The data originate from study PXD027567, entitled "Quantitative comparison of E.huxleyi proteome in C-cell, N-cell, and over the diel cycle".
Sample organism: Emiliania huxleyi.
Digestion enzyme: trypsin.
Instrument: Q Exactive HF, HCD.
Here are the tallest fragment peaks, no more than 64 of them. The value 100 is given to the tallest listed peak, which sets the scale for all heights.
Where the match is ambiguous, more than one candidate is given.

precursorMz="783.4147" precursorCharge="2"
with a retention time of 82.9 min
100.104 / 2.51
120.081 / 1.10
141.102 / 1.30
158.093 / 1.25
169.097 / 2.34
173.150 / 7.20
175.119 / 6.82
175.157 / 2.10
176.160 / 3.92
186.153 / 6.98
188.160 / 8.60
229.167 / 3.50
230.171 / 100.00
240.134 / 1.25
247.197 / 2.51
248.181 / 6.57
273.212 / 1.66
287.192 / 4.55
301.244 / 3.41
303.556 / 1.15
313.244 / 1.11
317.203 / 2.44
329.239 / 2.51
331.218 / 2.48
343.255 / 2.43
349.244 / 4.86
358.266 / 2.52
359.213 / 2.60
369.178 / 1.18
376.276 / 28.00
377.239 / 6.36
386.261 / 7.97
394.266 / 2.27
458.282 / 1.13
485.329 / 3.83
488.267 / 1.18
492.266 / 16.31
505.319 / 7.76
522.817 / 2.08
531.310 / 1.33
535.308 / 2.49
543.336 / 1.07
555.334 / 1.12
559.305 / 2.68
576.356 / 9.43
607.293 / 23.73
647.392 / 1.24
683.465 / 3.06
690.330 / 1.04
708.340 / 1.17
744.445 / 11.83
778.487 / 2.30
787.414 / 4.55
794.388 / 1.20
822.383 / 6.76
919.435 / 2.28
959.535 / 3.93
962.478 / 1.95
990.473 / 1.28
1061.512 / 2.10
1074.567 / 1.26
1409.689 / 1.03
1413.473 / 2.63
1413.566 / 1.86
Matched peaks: 376.276 is y1 +K(+229.16) | 505.319 is y2 +E | 576.356 is y3 +A | 647.392 is y4 +A | 744.445 is y5 +P | 959.535 is y7 +TN | 1074.567 is y8 +D | 377.239 is b1 +(+229.16)-F | 492.266 is b2 +D | 607.293 is b3 +D | 708.340 is b4 +T | 822.383 is b5 +N | 919.435 is b6 +P | 990.473 is b7 +A | 1061.512 is b8 +A | 358.266 is y1-H2O | 690.330 is b4-H2O | 349.244 is a1 | 794.388 is a5 | 962.478 is a7 | 240.134 is int. PAA | 369.178 is int. PAAE | 120.081 is immonium F | 230.171 is whole tag
Rank 1: (+229.16)-FDDTNPAAEK(+229.16)
Estimated probability: 99%
PTMs: a TMT 6/10/11-plex tag on the N-terminus and a TMT 6/10/11-plex tag on K10; Chemical formula: C63[13C]8H110N14[15N]2O23; Bond coverage: 9 of 9; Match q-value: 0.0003; Observed mass: 1564.815 Da